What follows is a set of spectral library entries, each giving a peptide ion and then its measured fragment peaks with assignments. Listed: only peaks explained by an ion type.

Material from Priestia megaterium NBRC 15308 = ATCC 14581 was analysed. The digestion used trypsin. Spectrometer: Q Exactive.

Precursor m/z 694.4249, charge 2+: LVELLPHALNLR
[102.055,2] immonium E
[110.072,5] immonium H
[158.092,3] y1-NH3
[175.119,10] y1
[185.165,41] a2
[199.181,4] int. LL-CO
[201.123,2] int. VE-CO
[209.102,2] int. HA
[213.160,35] b2
[215.138,6] int. EL-CO
[227.176,3] int. LL
[228.134,2] int. LN
[229.118,10] int. VE
[235.119,12] int. PH
[243.134,11] int. EL
[306.158,3] int. PHA
[342.202,38] b3
[356.217,5] int. ELL
[402.242,2] y3
[410.742,7] y7++
[427.291,5] a4
[455.286,7] b4
[515.330,4] y4
[586.364,12] y5
[723.426,17] y6
[803.445,5] y7-NH3
[820.478,100] y7
[933.555,10] y8
[1046.642,6] y9
Reliability: firm